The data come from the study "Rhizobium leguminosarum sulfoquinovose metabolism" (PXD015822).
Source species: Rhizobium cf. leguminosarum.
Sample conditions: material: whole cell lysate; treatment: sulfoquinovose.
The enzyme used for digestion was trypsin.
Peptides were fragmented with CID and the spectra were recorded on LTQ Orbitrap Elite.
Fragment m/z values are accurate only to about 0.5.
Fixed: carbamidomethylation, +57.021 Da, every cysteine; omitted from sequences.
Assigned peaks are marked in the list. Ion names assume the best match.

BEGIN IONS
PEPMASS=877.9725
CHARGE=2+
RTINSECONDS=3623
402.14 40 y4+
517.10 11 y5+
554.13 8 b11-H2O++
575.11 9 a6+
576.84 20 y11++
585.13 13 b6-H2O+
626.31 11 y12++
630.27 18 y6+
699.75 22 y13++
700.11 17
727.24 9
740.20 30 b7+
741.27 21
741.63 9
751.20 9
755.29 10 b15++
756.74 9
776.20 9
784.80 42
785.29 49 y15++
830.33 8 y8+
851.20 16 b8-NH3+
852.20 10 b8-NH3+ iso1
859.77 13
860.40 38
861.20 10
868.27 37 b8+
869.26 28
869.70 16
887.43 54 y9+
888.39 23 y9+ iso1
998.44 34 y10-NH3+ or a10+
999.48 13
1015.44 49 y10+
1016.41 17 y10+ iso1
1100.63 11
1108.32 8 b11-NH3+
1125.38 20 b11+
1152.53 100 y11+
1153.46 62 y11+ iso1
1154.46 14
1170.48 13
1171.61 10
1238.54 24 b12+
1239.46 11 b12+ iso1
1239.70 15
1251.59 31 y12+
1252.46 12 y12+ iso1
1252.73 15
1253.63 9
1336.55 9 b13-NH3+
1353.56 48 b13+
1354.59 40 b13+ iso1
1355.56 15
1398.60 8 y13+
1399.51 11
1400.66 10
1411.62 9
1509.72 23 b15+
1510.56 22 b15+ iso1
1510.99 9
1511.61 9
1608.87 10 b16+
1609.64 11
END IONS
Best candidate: GEGLFVHQGTVIDGVVK - 0.99
Chemical formula: C79H127N21O24
Intensity explained: 69%
Cleavages seen: 12 of 16
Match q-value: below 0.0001
Precursor neutral mass: 1753.930 Da
Order not shown by the fragments: G1-E2, G3-L4, T10-V11, G14-V15